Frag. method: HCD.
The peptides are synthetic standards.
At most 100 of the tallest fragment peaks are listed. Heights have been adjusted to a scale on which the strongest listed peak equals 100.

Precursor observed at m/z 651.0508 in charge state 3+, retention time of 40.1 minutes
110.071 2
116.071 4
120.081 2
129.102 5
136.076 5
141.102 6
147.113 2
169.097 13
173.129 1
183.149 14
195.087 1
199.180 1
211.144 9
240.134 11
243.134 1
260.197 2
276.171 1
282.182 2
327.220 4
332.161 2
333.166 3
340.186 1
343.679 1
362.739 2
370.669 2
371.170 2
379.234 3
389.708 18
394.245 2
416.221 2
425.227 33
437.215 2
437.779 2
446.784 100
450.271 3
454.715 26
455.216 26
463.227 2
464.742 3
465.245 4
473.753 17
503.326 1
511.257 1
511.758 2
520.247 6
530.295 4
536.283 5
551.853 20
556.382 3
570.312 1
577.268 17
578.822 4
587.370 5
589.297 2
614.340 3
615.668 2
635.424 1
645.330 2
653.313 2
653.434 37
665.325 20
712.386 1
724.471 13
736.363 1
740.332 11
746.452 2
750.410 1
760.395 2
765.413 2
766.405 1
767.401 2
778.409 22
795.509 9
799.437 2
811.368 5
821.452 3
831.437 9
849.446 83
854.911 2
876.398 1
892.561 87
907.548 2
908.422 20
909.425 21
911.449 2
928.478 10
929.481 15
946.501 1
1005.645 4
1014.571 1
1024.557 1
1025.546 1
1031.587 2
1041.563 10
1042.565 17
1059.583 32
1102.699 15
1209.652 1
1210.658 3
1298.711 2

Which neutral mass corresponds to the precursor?
1950.131 Da, where the mass equals 3 times (m/z − 1.00728).

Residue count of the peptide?
Number of residues: 19.

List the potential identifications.
HGELVELAPLPAAPPAKLK 0.99

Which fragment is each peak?
446.78 [y9++] | 892.56 [y9] | 849.45 [b8] | 653.43 [y6] | 425.23 [b8++] | 1059.58 [b10] | 778.41 [b7] | 665.33 [b6] | 551.85 [y11++] | 389.71 [b7++] | 473.75 [b9++] | 1102.70 [y11] | 183.15 [internal PL-CO] | 169.10 [internal AP] | 724.47 [y7] | 240.13 [internal PAA] | 1041.56 [b10-H2O] | 831.44 [b8-H2O] | 211.14 [internal PL] | 795.51 [y8] | 141.10 [internal AP-CO] | 129.10 [y1-H2O] | 587.37 [y12++] | 536.28 [b5] | 530.30 [b10++] | 327.22 [y6++] | 1005.65 [y10] | 578.82 [b11++] | 821.45 [a8] | 450.27 [internal PLPAA] | 379.23 [internal APLP] | 614.34 [b12++] | 333.17 [b6++] | 556.38 [y5] | 437.22 [b4] | 1031.59 [a10] | 282.18 [internal LAP] | 147.11 [y1] | 394.25 [internal PPAK] | 1298.71 [b13] | 416.22 [b8-H2O++] | 110.07 [imm H] | 362.74 [y7++] | 907.55 [y18++] | 260.20 [y2] | 760.40 [b7-H2O] | 1209.65 [b12-H2O] | 195.09 [b2] | 946.50 [b9] | 750.41 [a7] | 503.33 [y10++] | 243.13 [internal EL]
Probable second peptide in the scan: KFPESPLEIPAYGGGSGSR/3 at m/z 650.33, with 276.17 [b2] | 463.23 [y5] | 520.25 [y6] | 577.27 [y7] | 589.30 [b5] | 740.33 [y8] | 799.44 [b7] | 811.37 [y9] | 908.42 [y10] | 928.48 [b8]